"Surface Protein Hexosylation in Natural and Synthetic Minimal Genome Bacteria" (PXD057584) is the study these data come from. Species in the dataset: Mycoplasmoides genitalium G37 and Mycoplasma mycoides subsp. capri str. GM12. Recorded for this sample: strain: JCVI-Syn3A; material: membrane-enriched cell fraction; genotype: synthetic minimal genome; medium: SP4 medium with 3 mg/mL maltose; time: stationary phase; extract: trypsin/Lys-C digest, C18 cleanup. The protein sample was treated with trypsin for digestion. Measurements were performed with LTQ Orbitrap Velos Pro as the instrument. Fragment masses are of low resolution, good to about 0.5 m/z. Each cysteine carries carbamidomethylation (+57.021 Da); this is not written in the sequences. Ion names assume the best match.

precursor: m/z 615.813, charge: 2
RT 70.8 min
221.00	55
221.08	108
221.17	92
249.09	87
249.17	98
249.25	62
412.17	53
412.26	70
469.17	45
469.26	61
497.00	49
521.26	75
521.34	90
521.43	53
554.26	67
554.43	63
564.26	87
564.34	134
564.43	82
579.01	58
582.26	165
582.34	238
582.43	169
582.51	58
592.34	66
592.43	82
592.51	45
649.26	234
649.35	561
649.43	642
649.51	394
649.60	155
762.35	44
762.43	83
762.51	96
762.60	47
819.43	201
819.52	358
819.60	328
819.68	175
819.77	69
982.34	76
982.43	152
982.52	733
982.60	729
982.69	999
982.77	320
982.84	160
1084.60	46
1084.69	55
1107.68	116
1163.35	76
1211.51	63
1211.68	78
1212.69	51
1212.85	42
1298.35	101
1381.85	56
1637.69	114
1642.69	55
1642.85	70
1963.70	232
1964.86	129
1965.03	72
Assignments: 521.34 = y4; 592.43 = y5 +A; 649.43 = y6 +G; 762.51 = y7 +I; 819.52 = y8 +G; 982.69 = y9 +Y; 249.17 = b2 +TF; 412.26 = b3 +Y; 469.26 = b4 +G; 582.34 = b5 +I; 1084.69 = b10; 564.34 = b5-H2O; 221.08 = a2; 554.26 = a5
First choice: TFYGIGACLTK - confident
Explained intensity: 30% | Bonds covered: 7 of 10 | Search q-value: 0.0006 | Source protein: L-lactate dehydrogenase (ldh, P62054) | Cleavage: one end was not made by the enzyme